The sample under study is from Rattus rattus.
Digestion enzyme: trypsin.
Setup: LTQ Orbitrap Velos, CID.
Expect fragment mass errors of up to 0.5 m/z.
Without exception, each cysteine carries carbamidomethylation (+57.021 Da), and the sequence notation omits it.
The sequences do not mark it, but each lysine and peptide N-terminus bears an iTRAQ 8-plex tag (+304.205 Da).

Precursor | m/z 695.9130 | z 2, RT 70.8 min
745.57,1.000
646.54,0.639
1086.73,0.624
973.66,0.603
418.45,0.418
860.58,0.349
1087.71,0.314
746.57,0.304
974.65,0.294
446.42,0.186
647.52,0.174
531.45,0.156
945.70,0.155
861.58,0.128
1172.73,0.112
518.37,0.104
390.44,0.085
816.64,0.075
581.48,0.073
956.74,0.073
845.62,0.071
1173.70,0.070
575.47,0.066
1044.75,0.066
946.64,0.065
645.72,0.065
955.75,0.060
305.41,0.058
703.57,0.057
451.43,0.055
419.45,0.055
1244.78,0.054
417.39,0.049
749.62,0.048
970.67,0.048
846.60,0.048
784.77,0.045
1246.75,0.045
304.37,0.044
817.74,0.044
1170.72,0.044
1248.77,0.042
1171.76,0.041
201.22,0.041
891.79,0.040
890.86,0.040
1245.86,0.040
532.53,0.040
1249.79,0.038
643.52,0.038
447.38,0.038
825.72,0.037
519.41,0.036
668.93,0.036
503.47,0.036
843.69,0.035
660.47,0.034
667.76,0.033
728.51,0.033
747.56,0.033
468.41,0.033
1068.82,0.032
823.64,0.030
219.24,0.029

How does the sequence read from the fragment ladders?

The uncharged mass of the precursor at m/z 695.9130 (2+) is 1389.811 Da.

y ladder as read from the C-terminus, with water plus a proton (19.018) as the base:
y? 446.42: +427.40 = an unassigned stretch
y? 575.47: +129.05 = E
y? 745.57: +170.10 = possibly A + V, or G + L/I (order not shown)
y? 860.58: +115.01 = D
y? 973.66: +113.08 = L/I
Final y -> MH+: 417.16 = L/I with the terminal +304.21

Start at 1.007 (a proton) and follow the b series from the N-terminus:
b1 418.45: +417.44 = L/I with the terminal +304.21
b2 531.45: +113.00 = L/I
b3 646.54: +115.09 = D
b4 703.57: +57.03 = G
b5 816.64: +113.07 = L/I
b6 945.70: +129.06 = E
b7 1044.75: +99.05 = V
Final b -> MH+ less water: 328.06 = an unassigned stretch

These singly charged ions give only part of the sequence: LLDGLEV<gap 328.06>. Mass does not tell L from I, so L stands for either.

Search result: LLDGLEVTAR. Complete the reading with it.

TAR accounts for the 328.06 gap (calc. 328.186).
Peptide mass: 1389.813 Da (calculated).

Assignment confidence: confident
Fragment matches:
y4 446.42
y5 575.47
y7 745.57
y8 860.58
y9 973.66
b1 418.45
b2 531.45
b3 646.54
b4 703.57
b5 816.64
b6 945.70
b7 1044.75
y7-NH3 728.51
y9-H2O 955.75
a1 390.44
a2 503.47
b1 iso1 419.45
y4 iso1 447.38
b2 iso1 532.53
b3 iso1 647.52
y7 iso1 746.57
b5 iso1 817.74
y8 iso1 861.58
b6 iso1 946.64
y9 iso1 974.65